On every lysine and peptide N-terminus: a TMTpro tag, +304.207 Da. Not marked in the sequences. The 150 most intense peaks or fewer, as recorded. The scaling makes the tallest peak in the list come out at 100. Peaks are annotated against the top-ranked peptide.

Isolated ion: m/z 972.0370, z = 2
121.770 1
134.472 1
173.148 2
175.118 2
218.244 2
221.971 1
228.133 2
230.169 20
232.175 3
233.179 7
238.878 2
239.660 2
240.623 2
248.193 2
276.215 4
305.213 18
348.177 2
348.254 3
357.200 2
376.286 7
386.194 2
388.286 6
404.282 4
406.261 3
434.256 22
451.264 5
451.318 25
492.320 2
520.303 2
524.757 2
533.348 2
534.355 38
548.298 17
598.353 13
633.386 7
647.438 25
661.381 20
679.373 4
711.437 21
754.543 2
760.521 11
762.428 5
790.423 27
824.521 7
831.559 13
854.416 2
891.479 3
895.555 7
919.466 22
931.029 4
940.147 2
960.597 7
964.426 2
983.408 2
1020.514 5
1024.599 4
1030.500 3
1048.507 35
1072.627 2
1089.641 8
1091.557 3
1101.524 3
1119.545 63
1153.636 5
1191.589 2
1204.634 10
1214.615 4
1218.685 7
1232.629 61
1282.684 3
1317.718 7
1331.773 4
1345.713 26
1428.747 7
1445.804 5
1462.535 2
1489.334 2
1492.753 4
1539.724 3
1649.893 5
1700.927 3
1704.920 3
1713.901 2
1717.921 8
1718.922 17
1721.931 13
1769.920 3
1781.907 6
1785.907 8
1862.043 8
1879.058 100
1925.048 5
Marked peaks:
451.32	y(1)
598.35	y(2)
711.44	y(3)
824.52	y(4)
895.56	y(5)
1024.60	y(6)
1153.64	y(7)
1282.68	y(8)
434.26	b(1)
548.30	b(2)
661.38	b(3)
790.42	b(4)
919.47	b(5)
1048.51	b(6)
1119.55	b(7)
1232.63	b(8)
1345.71	b(9)
1492.75	b(10)
534.36	y(2)-CH4SO
647.44	y(3)-CH4SO
760.52	y(4)-CH4SO
831.56	y(5)-CH4SO
960.60	y(6)-CH4SO
1089.64	y(7)-CH4SO
1218.69	y(8)-CH4SO
1331.77	y(9)-CH4SO
1445.80	y(10)-CH4SO
1030.50	b(6)-H2O
1214.62	b(8)-H2O
1428.75	b(10)-CH4SO
406.26	a(1)
520.30	a(2)
633.39	a(3)
762.43	a(4)
1020.51	a(6)
1091.56	a(7)
1204.63	a(8)
1317.72	a(9)
228.13	internal NL
305.21	tag ion
Call: ENLEEEAIIM(+15.99)K, probability 99%
Mods: oxidation on M10
Chemical formula: C72[13C]14H145N15[15N]4O28S
Share of listed intensity explained: 65%
Backbone bonds with an ion: 10 of 10
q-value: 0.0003
From protein: NADH dehydrogenase [ubiquinone] 1 alpha subcomplex subunit 13 (Ndufa13, Q9ERS2)
Neutral mass: 1942.059 Da
Stretches of unproven order: none

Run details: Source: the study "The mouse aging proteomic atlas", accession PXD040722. The sample was sourced from Mus musculus. Digest: trypsin. Acquisition was done on Orbitrap Fusion Lumos.